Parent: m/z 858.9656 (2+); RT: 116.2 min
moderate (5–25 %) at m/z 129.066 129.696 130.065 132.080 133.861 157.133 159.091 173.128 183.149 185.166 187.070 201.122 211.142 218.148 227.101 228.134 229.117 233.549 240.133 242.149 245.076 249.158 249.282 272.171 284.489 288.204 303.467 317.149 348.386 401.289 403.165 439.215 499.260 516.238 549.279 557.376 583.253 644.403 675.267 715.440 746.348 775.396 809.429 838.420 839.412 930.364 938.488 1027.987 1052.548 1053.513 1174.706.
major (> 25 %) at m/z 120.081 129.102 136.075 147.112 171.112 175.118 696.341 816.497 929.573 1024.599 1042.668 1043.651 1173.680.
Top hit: GEEDLMIITASGVLIR (firm)
Modified residues: none | Calculated mass: 1715.9128 Da | Precursor mass error: +2.3 ppm | Share of listed intensity explained: 31% | Backbone bonds with an ion: 11 of 15 | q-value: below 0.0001 | From protein: DNA gyrase subunit A (gyrA, A0ABM5M3A3) | Residues: 758-773 | Order not shown by the fragments: G1-E2, E3-L5, G12-V13
Fragment matches:
y1 175.118
b2 187.070
y2 288.204
y3 401.289
y5 557.376
y6 644.403
b6 675.267
y7 715.440
y8 816.497
y9 929.573
y10 1042.668
y11 1173.680

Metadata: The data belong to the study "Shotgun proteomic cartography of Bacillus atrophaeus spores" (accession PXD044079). Source organism: Bacillus atrophaeus ATCC 9372. Protease: trypsin. Spectra from Q Exactive HF.